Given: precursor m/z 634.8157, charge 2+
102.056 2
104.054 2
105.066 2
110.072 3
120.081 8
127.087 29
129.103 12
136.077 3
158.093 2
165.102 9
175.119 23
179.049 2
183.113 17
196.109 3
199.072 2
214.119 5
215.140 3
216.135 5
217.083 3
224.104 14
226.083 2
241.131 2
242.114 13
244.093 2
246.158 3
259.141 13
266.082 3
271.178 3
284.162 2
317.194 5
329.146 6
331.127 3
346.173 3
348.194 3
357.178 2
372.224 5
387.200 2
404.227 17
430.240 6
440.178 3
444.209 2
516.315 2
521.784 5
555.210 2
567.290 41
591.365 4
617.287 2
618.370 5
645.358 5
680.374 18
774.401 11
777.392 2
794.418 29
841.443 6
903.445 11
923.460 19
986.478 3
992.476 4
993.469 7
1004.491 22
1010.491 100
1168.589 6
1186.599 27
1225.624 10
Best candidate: SK[+43.0058]SENLYSAAR - fairly high, 90%
Molecular formula: C52H85N17O20 | Monoisotopic mass: 1267.6157 Da | Precursor mass error: +0.9 ppm | Cleavages seen: 9 of 10 | Taxon: Enterobacter cloacae | Neutral mass: 1267.617 Da | Residues whose order the peaks leave open: S1-K2
Peaks accounted for: 1010.491 [y(9)], 567.290 [y(5)], 794.418 [y(7)], 175.119 [y(1)], 923.460 [y(8)], 680.374 [y(6)], 404.227 [y(4)], 242.114 [b(2)-NH3], 259.141 [b(2)], 993.469 [y(9)-NH3], 329.146 [b(3)-NH3], 317.194 [y(3)], 992.476 [y(9)-H2O], 331.127 [int. SEN], 246.158 [y(2)], 217.083 [int. SE], 136.077 [immonium Y], 346.173 [b(3)], 158.093 [y(1)-NH3], 357.178 [int. ENL], 102.056 [immonium E], 387.200 [y(4)-NH3], 226.083 [int. EN-H2O], 241.131 [b(2)-H2O], 777.392 [y(7)-NH3], 244.093 [int. EN], 444.209 [int. SENL], 199.072 [int. SE-H2O]

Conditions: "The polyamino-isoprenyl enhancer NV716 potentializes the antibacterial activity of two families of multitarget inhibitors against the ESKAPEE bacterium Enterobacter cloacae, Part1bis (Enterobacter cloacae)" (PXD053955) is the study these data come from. This sample is of Enterobacter cloacae origin. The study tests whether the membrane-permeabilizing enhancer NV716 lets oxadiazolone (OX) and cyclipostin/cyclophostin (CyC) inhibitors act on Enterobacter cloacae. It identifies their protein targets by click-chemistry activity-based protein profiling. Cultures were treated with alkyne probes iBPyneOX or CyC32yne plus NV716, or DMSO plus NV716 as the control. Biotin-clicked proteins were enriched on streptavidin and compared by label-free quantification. Sample conditions: strain: ATCC 23355; material: cell lysate; extract: streptavidin enrichment of click-labelled proteins. The peptides result from digestion with trypsin. The instrument in this experiment was Q Exactive Plus. The software merged each recognised isotope cluster into one peak at charge 1.